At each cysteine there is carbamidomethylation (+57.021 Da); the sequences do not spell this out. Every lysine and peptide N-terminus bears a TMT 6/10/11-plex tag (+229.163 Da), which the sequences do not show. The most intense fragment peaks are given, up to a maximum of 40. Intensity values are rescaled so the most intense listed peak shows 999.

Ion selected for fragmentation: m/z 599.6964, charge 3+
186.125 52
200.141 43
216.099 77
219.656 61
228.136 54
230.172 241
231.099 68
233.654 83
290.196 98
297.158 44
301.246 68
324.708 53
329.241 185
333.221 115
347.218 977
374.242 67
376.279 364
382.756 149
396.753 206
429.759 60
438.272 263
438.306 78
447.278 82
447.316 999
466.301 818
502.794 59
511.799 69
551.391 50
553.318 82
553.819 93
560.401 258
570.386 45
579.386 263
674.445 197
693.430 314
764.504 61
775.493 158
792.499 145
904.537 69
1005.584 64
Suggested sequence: VHINVTETNIAK
P(correct): 99%
Formula: C74[13C]8H139N19[15N]2O23 | Calculated monoisotopic mass: 1796.0562 Da | Mass error: +6.2 ppm | Explained intensity: 91% | Backbone bonds with an ion: 11 of 11 | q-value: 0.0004 | Organism: Desulfitobacterium hafniense | Order not shown by the fragments: none
Peak labels: y(2) = 447.316, b(4)++ = 347.218, b(2) = 466.301, y(1) = 376.279, b(4) = 693.430, b(3) = 579.386, b(6)-H2O++ = 438.272, y(3) = 560.401, tag ion = 230.172, b(5)++ = 396.753, y(4) = 674.445, b(1) = 329.241, y(5) = 775.493, b(5) = 792.499, b(3)++ = 290.196, b(8)-H2O++ iso1 = 553.819, b(2)++ = 233.654, b(6)++ = 447.278, b(8)-H2O++ = 553.318, a(2) = 438.306, int(TN) = 216.099, b(7)++ = 511.799, y(6) = 904.537, a(1) = 301.246, int(TE) = 231.099, y(7) = 1005.584, a(5) = 764.504, b(7)-H2O++ = 502.794, int(IN) = 228.136, a(3) = 551.391, int(IN-CO) = 200.141

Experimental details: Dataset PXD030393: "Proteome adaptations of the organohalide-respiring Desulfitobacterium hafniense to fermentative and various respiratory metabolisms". The sample was taken from Desulfitobacterium hafniense DCB-2. Sample details: strain: DCB-2; material: cells; extract: OFF-Gel peptide fraction; fraction: 09. Protein cleavage by trypsin. How were the spectra acquired? On Orbitrap Fusion Lumos, using HCD.